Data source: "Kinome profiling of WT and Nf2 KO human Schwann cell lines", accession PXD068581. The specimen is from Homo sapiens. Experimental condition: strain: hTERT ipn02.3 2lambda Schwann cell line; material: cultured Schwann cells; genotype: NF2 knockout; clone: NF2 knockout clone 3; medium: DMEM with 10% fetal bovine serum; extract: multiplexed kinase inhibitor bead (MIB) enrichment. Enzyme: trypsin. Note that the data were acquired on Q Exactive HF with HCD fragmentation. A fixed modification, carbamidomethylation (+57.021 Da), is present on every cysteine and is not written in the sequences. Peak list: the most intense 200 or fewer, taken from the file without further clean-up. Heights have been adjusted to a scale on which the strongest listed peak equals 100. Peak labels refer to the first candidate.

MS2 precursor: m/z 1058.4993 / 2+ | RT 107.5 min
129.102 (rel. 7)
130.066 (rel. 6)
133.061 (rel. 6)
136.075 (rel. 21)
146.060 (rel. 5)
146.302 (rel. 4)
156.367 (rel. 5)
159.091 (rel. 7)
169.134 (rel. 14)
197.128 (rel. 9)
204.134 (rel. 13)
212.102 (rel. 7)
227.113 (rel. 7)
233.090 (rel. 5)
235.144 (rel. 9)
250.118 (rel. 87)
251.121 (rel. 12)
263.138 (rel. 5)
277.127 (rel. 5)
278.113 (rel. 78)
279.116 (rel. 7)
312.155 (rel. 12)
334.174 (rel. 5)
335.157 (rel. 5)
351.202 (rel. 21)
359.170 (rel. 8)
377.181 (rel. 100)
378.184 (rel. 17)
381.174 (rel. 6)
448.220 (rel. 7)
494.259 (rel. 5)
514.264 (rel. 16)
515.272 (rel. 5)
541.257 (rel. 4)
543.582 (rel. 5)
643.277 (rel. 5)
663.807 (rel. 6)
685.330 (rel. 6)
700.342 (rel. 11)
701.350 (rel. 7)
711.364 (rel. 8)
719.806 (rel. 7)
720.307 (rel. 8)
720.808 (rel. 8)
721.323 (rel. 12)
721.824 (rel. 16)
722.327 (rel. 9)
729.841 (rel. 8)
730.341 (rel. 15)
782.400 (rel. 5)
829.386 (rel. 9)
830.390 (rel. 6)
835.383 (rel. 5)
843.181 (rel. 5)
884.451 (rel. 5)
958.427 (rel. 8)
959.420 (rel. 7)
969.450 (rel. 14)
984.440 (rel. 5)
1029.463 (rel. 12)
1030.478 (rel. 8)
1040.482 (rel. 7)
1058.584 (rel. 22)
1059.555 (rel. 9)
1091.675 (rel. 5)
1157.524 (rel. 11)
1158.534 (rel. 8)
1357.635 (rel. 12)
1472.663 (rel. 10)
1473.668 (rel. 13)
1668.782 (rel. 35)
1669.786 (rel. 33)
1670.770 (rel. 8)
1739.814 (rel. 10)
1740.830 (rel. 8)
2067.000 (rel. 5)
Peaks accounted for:
  204.13 y2 +GK
  351.20 y3 +F
  514.26 y4 +Y
  700.34 y5 +W
  829.39 y6 +E
  958.43 y7 +E
  1029.46 y8 +A
  1157.52 y9 +Q
  1357.64 y11 +SI
  1472.66 y12 +D
  1668.78 y14 +PV
  1739.81 y15 +A
  278.11 b2 +NY
  377.18 b3 +V
  448.22 b4 +A
  129.10 y1-H2O
  334.17 y3-NH3
  359.17 b3-H2O
  250.12 a2
  169.13 int. PV-CO
  197.13 int. PV
  235.14 int. YV-CO
  263.14 int. YV
  312.16 int. PVD
  136.08 imm(Y)
  159.09 imm(W)
  251.12 a2 M+1
  279.12 b2 M+1
  378.18 b3 M+1
  515.27 y4 M+1
  701.35 y5 M+1
  830.39 y6 M+1
  1158.53 y9 M+1
  1473.67 y12 M+1
  1669.79 y14 M+1
  1740.83 y15 M+1
Match: NYVAPVDSIQAEEWYFGK
Confidence: very high, 99%
Runners-up: none
Modified residues: none | Calculated monoisotopic mass: 2114.9949 Da | Error: -5.1 ppm | Intensity explained: 69% | Measured neutral mass: 2114.984 Da | Order taken from the database: N1-Y2, P5-V6, S8-I9, G17-K18